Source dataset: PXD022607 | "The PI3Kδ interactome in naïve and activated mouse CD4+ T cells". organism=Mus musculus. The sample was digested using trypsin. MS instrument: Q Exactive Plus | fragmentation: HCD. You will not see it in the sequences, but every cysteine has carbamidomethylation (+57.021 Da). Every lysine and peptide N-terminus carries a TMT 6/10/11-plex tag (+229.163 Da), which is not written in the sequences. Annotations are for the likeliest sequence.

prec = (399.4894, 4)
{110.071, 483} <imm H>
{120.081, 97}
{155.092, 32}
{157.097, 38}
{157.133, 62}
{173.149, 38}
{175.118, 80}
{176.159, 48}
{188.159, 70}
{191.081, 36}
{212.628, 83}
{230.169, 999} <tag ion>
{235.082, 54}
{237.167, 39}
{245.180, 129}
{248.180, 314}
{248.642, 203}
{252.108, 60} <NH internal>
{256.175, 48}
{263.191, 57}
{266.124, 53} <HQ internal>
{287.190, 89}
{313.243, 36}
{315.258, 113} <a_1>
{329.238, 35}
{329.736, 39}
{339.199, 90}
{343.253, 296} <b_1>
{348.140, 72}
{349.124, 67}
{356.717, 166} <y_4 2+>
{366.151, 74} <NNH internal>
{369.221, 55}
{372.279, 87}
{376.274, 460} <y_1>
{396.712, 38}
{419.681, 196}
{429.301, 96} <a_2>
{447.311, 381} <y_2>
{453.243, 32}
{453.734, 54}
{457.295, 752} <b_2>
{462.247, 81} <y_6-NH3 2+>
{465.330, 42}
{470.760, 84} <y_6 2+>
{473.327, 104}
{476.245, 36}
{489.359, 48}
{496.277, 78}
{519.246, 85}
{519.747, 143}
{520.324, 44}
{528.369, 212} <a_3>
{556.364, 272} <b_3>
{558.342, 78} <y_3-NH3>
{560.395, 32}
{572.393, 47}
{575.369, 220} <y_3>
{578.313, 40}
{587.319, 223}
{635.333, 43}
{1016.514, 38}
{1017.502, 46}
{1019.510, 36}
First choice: INVVNNHQAK
P(correct): 99%
Molecular formula: C64[13C]8H121N19[15N]2O19
Theoretical neutral mass: 1593.9357 Da
Precursor mass error: -4.5 ppm
Matched intensity: 59%
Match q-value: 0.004
From protein: Polymerase delta-interacting protein 3 (Poldip3, Q8BG81)
Residues: 169-178
Neutral mass: 1593.928 Da
Order not shown by the fragments: none